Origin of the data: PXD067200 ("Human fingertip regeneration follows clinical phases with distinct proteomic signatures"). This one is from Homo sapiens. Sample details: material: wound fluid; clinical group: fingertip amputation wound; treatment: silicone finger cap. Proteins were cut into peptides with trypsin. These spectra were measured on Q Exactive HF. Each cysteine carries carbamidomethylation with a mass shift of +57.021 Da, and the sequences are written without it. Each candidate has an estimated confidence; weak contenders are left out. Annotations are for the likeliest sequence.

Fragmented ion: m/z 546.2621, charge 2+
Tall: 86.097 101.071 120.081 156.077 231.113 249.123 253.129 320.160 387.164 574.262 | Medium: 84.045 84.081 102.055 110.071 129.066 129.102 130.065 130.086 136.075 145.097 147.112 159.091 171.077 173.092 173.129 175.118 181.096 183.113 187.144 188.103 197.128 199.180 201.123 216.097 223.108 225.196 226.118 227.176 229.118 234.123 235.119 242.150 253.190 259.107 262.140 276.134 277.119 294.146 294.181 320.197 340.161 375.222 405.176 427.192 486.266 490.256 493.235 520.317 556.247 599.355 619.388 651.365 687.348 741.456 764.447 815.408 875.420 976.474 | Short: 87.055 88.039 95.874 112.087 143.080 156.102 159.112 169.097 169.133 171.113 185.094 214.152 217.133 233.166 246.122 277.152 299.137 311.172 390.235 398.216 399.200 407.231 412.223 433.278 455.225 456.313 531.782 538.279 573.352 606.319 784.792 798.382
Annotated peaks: imm E-H2O (84.045) | imm L/I (86.097) | imm Q (101.071) | a1 (102.055) | imm H (110.071) | imm F (120.081) | y1 (156.077) | internal SP (185.094) | y2-H2O (235.119) | internal QL (242.150) | a2 (249.123) | y2 (253.129) | b2-H2O (259.107) | internal FQ (276.134) | b2 (277.119) | y3 (340.161) | b3-H2O (387.164) | y7-H2O^2 (399.200) | b3 (405.176) | y4 (427.192) | y5-H2O (556.247) | y5 (574.262) | y6 (687.348) | y7-NH3 (798.382) | y7 (815.408)
Match: EFQLFSSPH
ID confidence: 99%
Elemental formula: C51H70N12O15
Theoretical neutral mass: 1090.5084 Da
Explained intensity: 50%
Cleavages seen: 7 of 8
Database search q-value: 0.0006
From protein: Serotransferrin (TF, P02787)
Location: 300-308
Neutral mass: 1090.510 Da
Peptide ends: one end was not made by the enzyme